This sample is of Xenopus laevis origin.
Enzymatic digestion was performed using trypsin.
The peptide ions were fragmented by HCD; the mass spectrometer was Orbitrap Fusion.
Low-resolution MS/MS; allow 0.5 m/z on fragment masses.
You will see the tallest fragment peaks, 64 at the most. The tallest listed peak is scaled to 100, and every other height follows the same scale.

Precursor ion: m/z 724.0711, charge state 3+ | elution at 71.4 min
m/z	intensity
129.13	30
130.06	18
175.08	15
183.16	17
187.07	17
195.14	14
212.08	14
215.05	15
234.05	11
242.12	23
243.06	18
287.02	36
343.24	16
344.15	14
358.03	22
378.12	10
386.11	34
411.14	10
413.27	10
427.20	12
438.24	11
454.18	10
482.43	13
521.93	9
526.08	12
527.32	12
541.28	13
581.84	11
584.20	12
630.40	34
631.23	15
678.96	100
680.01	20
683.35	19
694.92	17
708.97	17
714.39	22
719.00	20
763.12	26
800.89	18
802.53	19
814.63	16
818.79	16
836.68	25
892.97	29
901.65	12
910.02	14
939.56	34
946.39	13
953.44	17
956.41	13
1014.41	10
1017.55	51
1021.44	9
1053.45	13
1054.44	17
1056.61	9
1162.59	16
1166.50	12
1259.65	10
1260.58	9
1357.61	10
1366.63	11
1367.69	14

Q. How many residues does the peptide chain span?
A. It has 21 residues.

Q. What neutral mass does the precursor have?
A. Take the m/z, subtract 1.00728, multiply what remains by 3, and you get 2169.191 Da.

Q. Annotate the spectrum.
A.
- 343.24: y3
- 1162.59: y11
- 581.84: y11++
- 1259.65: y12
- 630.40: y12++
- 678.96: y13++
- 714.39: y14++
- 763.12: y15++
- 836.68: y16++
- 892.97: y17++
- 287.02: b3
- 386.11: b4
- 129.13: y1-H2O
- 1260.58: y12 M+1

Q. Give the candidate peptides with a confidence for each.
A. DGNVIFPAPPPNKIPQAAPVK 99%

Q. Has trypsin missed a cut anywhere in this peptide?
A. missed=1; after K13.